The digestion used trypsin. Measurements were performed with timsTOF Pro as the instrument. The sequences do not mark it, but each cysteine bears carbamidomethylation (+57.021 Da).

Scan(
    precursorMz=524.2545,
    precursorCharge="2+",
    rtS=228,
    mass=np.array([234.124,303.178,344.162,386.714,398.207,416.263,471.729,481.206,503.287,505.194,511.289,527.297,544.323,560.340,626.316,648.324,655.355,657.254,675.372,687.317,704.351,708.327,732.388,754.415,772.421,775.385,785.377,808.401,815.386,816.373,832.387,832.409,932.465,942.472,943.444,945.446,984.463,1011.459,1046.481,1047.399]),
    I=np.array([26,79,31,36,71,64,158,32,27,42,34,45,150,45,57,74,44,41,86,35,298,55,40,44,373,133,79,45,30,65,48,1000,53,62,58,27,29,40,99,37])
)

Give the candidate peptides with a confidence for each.
SQGACQLQR
Estimated confidence: high
Lower-ranked matches: none close

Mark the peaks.
303.178	y2
344.162	b4
416.263	y3
527.297	y4-NH3
544.323	y4
687.317	y5-NH3
704.351	y5
775.385	y6
815.386	y7-NH3
832.409	y7
943.444	y8-NH3

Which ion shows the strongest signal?
That's y7 at m/z 832.409, in other words the last 7 residues (GACQLQR), charge 1+.

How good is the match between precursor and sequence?
The calculated m/z equals 524.2536; accordingly, the error equals +1.6 ppm.

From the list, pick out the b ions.
b4.